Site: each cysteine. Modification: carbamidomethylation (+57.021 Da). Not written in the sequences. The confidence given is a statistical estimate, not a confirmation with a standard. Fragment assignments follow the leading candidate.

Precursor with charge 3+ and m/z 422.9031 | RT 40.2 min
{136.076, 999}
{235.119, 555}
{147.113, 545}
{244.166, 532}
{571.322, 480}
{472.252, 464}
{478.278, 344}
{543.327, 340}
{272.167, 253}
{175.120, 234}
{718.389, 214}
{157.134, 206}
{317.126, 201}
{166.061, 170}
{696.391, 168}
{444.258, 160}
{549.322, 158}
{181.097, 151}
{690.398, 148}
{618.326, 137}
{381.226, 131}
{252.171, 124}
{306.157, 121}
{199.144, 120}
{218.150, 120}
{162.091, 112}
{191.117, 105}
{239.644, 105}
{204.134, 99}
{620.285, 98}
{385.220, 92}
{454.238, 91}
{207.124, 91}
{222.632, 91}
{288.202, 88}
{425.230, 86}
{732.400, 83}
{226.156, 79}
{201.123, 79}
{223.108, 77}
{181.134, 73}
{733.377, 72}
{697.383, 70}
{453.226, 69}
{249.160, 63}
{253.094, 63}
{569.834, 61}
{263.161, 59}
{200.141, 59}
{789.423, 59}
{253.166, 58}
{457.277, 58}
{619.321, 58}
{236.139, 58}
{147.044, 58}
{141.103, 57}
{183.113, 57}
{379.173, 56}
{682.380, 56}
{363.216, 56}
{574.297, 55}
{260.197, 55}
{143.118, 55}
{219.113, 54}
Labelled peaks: 147.11 = y1 +K, 244.17 = y2 +P, 381.23 = y3 +H, 191.12 = y3²⁺, 478.28 = y4 +P, 239.64 = y4²⁺, 696.39 = y6 +FA, 385.22 = b3 +LRD, 472.25 = b4 +S, 571.32 = b5 +V, 718.39 = b6 +F, 789.42 = b7 +A, 226.16 = y2-H2O, 363.22 = y3-H2O, 253.17 = b2-NH3, 454.24 = b4-H2O, 444.26 = a4, 543.33 = a5, 690.40 = a6, 306.16 = internal APH, 453.23 = internal FAPH
Potential peptides:
  LRDSVFAPHPK 99%
Modified residues: none
Elemental formula: C58H91N17O15
Monoisotopic mass: 1265.6881 Da
Precursor error: -0.5 ppm
Intensity explained: 44%
Neutral mass: 1265.687 Da

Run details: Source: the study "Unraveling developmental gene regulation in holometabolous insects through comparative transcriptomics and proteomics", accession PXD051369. Species sampled: Bombyx mori. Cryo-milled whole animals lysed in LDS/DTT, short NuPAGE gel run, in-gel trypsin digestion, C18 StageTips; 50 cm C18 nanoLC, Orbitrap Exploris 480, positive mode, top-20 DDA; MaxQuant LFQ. Proteins were cut into peptides with trypsin. The instrument in this experiment was Orbitrap Exploris 480; ions were fragmented by HCD.